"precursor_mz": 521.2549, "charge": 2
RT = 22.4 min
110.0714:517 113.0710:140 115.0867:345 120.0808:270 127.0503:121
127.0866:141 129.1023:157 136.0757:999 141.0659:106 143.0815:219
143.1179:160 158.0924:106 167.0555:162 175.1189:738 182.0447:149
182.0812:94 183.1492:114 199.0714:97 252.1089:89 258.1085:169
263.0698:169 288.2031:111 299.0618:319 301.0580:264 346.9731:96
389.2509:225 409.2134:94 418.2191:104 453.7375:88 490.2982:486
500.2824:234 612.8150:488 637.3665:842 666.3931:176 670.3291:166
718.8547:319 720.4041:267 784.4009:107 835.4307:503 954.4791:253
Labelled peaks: 175.1189 [y(1) +R], 288.2031 [y(2) +L], 389.2509 [y(3) +T], 490.2982 [y(4) +T], 637.3665 [y(5) +F], 784.4009 [y(6) +M(ox)], 143.0815 [b(2) +AA], 258.1085 [b(3) +D], 158.0924 [y(1)-NH3], 720.4041 [y(6)-CH4SO], 835.4307 [y(7)-CH4SO], 115.0867 [a(2)], 120.0808 [imm(F)]
Suggested sequence: AADM(ox)FTTLR, secure
Precursor error: -0.8 ppm | Source protein: Uncharacterized protein (D2DSY8) | Residues: 61-69 | Organism: Scylla paramamosain | Neutral mass: 1040.495 Da | Order not shown by the fragments: none

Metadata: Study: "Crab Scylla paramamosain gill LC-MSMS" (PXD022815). The material is from Scylla paramamosain. Digestion was done with trypsin. Recorded with HCD fragmentation (instrument: Orbitrap Fusion Lumos).